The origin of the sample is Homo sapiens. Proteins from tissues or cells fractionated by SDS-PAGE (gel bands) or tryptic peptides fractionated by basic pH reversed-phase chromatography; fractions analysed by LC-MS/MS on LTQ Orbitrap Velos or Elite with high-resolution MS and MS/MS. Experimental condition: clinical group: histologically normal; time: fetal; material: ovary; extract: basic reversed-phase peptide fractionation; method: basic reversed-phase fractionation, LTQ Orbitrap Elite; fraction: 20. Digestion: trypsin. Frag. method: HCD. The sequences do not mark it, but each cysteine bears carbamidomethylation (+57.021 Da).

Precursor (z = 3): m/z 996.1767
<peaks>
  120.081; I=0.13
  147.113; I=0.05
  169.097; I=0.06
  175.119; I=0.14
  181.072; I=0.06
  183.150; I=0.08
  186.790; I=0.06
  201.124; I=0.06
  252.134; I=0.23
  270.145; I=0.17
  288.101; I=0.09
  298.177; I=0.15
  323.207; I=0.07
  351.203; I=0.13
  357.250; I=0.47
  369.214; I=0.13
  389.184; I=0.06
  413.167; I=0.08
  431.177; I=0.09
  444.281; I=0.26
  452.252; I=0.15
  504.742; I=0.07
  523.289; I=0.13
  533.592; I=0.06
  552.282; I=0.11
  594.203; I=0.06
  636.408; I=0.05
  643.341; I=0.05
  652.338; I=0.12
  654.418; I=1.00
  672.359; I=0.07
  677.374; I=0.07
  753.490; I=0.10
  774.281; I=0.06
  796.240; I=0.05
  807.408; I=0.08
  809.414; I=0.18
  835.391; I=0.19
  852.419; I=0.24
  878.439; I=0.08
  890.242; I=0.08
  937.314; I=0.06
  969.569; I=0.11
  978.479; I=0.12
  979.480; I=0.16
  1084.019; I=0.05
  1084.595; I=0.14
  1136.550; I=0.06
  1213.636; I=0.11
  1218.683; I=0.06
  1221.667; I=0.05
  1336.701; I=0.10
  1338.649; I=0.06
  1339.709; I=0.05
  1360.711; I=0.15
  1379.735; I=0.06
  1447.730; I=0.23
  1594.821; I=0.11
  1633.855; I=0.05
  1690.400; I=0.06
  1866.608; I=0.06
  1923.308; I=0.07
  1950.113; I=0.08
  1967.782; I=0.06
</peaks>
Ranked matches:
1) [Carbamyl]-HKSDVEIPATVTAFSFEDDTVPLSPLK (confidence 99%)
PTMs: carbamylation on the N-terminus
Calculated mass: 2985.4971 Da
Precursor error: +3.7 ppm
Bond coverage: 13 of 26
Protein match: Gamma-adducin (ADD3, Q9UEY8)
Measured neutral mass: 2985.508 Da
Marked peaks:
y1	147.113
y3	357.250
y4	444.281
y6	654.418
y7	753.490
y9	969.569
y10	1084.595
y11	1213.636
y12	1360.711
y13	1447.730
y14	1594.821
b1	181.072
b7	852.419
y6-H2O	636.408
b7-NH3	835.391
b10-H2O 2+	552.282
b12-H2O 2+	652.338
b16-H2O 2+	878.439
internal-PA	169.097
internal-TV	201.124
internal-PAT-H2O	252.134
internal-PAT	270.145
internal-TVP	298.177
internal-PATV	369.214
internal-SDVE	431.177
F immonium	120.081